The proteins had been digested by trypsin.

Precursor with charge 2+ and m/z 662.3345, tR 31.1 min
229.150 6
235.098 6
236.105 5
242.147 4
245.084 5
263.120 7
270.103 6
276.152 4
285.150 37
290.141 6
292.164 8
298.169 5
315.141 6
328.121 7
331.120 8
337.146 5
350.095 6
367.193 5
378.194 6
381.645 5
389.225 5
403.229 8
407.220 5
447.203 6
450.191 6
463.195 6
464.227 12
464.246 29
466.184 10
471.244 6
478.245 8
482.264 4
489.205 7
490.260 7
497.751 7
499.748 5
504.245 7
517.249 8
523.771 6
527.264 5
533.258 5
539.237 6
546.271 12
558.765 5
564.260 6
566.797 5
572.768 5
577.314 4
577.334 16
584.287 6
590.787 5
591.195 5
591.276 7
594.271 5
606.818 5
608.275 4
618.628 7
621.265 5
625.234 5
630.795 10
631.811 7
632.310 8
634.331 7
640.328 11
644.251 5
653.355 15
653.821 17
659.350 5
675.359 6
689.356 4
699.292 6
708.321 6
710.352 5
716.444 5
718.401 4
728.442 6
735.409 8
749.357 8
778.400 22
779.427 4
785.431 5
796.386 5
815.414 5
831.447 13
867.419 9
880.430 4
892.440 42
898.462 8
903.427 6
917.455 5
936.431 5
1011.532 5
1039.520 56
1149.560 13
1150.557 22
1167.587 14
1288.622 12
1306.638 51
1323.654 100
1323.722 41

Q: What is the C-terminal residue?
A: Residue: lysine (K).

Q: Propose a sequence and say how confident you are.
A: [Carbamidomethyl]-VQFNNSIGPYK (0.90)

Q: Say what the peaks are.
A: 407.220: y3, 464.246: y4, 577.334: y5, 778.400: y7, 892.440: y8, 1039.520: y9, 1167.587: y10, 584.287: y10^2, 285.150: b2, 546.271: b4, 917.455: b8, 292.164: y2-18, 1149.560: y10-18, 1150.557: y10-17, 653.821: precursor-17^2, 1323.654: precursor

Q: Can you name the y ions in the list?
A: y3, y4, y5, y7, y8, y9 and y10.

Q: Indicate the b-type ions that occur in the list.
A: b2, b4 and b8.

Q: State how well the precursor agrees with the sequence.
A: That is an error of -5.6 ppm, since the calculated m/z is 662.3382.

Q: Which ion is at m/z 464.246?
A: m/z 464.246: y4, the last 4 residues (GPYK), charge 1+.